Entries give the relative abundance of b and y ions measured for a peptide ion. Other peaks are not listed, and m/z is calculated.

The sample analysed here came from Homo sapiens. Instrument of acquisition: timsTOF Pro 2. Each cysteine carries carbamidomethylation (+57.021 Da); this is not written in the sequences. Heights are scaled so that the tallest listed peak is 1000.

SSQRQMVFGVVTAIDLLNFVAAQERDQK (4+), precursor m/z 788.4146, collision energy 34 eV
275.171 (358) [y2]
338.175 (707) [y5++]
409.203 (637) [b7++]
482.737 (386) [b8++]
511.248 (763) [b9++]
560.782 (1000) [b10++]
587.290 (302) [b5]
596.309 (609) [y10++]
610.316 (256) [b11++]
653.331 (781) [y11++]
660.840 (582) [b12++]
675.342 (335) [y5]
696.359 (358) [b13++]
709.873 (540) [y12++]
718.330 (330) [b6]
752.901 (195) [b14++]
766.415 (688) [y13++]
803.401 (214) [y6]
810.414 (600) [b15++]
817.398 (535) [b7]
823.928 (646) [y14++]
880.471 (344) [y15++]
915.989 (502) [y16++]
945.475 (521) [y8]
966.513 (423) [y17++]
1016.047 (577) [y18++]
1021.488 (116) [b9]
1044.543 (260) [y9]
1094.092 (172) [y20++]
1103.588 (558) [b20++]
1120.557 (214) [b10]
1167.626 (414) [y21++]
1174.625 (153) [b22++]
1191.612 (307) [y10]
1219.625 (293) [b11]

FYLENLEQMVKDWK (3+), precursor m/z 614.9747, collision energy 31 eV
311.139 (229) [b2]
333.192 (260) [y2]
424.223 (355) [b3]
448.219 (391) [y3]
467.744 (355) [y7++]
553.266 (180) [b4]
576.314 (205) [y4]
588.808 (303) [y9++]
645.829 (314) [y10++]
667.309 (142) [b5]
675.382 (167) [y5]
710.350 (314) [y11++]
766.893 (1000) [y12++]
806.423 (232) [y6]
848.424 (229) [y13++]
848.906 (281) [b13++]
909.435 (197) [b7]
934.482 (328) [y7]
1063.524 (188) [y8]
1176.608 (71) [y9]
1290.651 (172) [y10]

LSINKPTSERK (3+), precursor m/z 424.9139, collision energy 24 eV
423.246 (1000) [y7++]
480.267 (667) [y8++]
519.289 (775) [y4]
536.809 (747) [y9++]
580.325 (898) [y10++]
620.336 (449) [y5]
717.389 (870) [y6]
841.478 (427) [b8]
845.484 (522) [y7]
959.527 (587) [y8]
970.520 (507) [b9]

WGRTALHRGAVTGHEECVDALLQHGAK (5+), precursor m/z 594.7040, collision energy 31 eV
412.230 (354) [y4]
419.251 (400) [y8++]
540.289 (414) [y5]
553.802 (225) [b10++]
653.373 (551) [y6]
682.371 (1000) [b13++]
735.356 (408) [y13++]
750.900 (211) [b14++]
766.457 (173) [y7]
815.422 (145) [b15++]
837.494 (564) [y8]
932.455 (55) [y17++]
952.521 (178) [y9]
1067.006 (274) [b19++]
1102.524 (222) [b20++]

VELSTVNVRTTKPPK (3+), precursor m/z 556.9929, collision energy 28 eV
229.118 (310) [b2]
341.218 (374) [y3]
342.202 (295) [b3]
414.259 (307) [y7++]
570.348 (160) [y10++]
570.361 (337) [y5]
600.833 (334) [b11++]
620.872 (401) [y11++]
664.388 (687) [y12++]
664.880 (322) [b12++]
720.930 (1000) [y13++]
785.452 (349) [y14++]

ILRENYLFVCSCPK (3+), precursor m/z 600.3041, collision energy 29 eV
313.685 (271) [b5++]
326.133 (209) [y5++]
375.667 (209) [y6++]
383.277 (220) [b3]
395.216 (248) [b6++]
404.196 (177) [y3]
449.202 (263) [y7++]
491.228 (355) [y4]
505.744 (216) [y8++]
512.319 (94) [b4]
525.293 (248) [b8++]
626.362 (189) [b5]
651.259 (546) [y5]
654.842 (183) [b10++]
750.327 (622) [y6]
786.869 (177) [y12++]
789.425 (906) [b6]
843.411 (310) [y13++]
897.396 (1000) [y7]
902.509 (302) [b7]
1010.480 (285) [y8]
1049.578 (181) [b8]
1148.646 (191) [b9]
1173.543 (109) [y9]
1308.677 (43) [b10]